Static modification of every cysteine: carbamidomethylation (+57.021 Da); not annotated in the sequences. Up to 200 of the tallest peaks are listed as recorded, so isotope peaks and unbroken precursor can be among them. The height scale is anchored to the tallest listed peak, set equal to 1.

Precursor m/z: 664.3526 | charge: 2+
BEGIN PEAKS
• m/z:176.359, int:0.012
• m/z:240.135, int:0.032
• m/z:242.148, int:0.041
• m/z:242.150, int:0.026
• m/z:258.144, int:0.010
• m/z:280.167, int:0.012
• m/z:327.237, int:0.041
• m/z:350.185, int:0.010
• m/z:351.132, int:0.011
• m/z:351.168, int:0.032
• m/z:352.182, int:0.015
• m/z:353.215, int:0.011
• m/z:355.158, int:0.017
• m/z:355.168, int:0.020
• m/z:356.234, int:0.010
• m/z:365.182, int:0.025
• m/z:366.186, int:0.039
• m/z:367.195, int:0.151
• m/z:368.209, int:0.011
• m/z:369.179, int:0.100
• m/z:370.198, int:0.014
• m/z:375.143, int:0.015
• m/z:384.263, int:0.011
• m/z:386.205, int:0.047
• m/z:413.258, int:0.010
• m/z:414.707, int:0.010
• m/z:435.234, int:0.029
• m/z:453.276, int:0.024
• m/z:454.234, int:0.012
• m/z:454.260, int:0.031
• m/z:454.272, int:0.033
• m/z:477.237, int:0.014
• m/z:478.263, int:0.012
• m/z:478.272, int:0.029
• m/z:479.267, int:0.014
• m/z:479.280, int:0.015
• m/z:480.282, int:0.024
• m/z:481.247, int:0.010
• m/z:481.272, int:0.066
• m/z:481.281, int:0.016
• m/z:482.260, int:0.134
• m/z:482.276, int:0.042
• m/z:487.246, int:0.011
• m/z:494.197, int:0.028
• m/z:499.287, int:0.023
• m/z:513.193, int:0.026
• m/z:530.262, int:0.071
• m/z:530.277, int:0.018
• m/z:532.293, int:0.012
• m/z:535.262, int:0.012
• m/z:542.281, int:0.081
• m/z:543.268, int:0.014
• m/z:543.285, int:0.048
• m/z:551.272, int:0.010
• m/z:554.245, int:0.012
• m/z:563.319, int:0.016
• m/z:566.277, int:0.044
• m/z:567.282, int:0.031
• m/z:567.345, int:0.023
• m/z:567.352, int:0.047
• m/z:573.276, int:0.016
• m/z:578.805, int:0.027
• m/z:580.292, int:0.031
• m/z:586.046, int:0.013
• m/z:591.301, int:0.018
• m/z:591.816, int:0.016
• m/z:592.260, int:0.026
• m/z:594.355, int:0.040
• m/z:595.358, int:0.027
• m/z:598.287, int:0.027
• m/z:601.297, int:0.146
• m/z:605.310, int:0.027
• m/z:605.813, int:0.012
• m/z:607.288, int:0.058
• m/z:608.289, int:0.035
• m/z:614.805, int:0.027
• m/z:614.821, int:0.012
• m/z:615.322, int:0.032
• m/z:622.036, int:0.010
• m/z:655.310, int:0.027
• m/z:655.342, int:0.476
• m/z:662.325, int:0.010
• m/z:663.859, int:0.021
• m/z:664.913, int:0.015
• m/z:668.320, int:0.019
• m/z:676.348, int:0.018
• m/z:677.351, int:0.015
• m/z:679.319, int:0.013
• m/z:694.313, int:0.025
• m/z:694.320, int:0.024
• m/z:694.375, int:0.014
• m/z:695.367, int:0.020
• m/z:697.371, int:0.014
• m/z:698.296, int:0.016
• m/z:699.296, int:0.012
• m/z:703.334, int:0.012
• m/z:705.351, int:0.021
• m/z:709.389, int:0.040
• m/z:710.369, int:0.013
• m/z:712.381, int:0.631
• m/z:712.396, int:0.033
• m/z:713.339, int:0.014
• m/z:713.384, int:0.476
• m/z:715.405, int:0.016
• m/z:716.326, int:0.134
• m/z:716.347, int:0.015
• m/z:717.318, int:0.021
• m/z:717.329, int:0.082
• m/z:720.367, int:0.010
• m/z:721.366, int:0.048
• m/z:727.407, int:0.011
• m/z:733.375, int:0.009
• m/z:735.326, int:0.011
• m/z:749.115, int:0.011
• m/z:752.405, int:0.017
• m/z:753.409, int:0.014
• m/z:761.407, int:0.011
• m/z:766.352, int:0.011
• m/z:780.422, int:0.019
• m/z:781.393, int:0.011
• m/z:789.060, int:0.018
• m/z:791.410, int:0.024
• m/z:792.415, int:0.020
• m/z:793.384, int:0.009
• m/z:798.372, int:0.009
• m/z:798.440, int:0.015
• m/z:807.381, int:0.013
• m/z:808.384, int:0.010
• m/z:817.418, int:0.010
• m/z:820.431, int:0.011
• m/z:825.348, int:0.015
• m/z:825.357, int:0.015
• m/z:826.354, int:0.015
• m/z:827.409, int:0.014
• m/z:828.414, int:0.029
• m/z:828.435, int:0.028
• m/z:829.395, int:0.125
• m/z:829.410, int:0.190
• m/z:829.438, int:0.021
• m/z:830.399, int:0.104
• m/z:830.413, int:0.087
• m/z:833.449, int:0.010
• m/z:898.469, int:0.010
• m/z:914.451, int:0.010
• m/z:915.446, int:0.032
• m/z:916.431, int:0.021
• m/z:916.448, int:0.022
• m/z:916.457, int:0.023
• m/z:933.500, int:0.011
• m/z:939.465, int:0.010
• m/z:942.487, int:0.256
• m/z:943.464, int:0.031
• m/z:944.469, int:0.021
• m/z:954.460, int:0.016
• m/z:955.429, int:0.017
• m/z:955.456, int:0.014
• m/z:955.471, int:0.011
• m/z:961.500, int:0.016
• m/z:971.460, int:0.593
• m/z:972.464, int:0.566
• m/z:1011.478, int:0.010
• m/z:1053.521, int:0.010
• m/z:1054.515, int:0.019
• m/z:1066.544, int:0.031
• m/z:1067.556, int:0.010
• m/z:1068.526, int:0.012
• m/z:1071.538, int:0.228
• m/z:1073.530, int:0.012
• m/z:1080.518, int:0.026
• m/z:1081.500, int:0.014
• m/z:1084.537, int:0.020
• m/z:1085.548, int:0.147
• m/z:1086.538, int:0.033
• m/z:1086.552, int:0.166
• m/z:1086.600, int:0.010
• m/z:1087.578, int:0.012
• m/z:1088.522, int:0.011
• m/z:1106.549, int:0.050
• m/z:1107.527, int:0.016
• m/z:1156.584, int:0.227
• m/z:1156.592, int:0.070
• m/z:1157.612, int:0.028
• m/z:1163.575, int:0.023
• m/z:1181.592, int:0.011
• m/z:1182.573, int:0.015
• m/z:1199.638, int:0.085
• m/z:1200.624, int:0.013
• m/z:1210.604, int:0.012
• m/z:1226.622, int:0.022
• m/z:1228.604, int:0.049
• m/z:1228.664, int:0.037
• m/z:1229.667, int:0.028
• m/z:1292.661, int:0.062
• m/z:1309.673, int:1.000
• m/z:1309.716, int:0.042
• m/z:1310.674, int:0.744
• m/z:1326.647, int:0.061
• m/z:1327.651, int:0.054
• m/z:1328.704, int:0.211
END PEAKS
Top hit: QKEIIDAYYGK
Certainty: 99%
Bond coverage: 9 of 10; Residues the ladder does not order: Y9-G10
Matched peaks: 367.195 is y3, 530.262 is y4, 601.297 is y5, 716.326 is y6, 829.410 is y7, 942.487 is y8, 1071.538 is y9, 1199.638 is y10, 386.205 is b3, 499.287 is b4, 727.407 is b6, 798.440 is b7, 961.500 is b8, 481.247 is b8^2, 1181.592 is b10, 591.301 is b10^2, 1053.521 is y9-H2O, 1054.515 is y9-NH3, 591.816 is y10-NH3^2, 240.135 is b2-NH3, 369.179 is b3-NH3, 481.272 is b4-H2O, 482.260 is b4-NH3, 594.355 is b5-H2O, 709.389 is b6-H2O, 710.369 is b6-NH3, 780.422 is b7-H2O, 1106.549 is b9-H2O, 1107.527 is b9-NH3, 1163.575 is b10-H2O, 933.500 is a8, 655.342 is prec-H2O^2, 482.276 is b4-H2O+i, 595.358 is b5-H2O+i, 717.329 is y6+i, 830.413 is y7+i

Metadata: The sample was taken from Chryseobacterium nematophagum. Sample details: material: culture supernatant (secreted proteins); time: overnight culture; extract: TCA precipitation. Enzyme: trypsin. Acquired on timsTOF HT.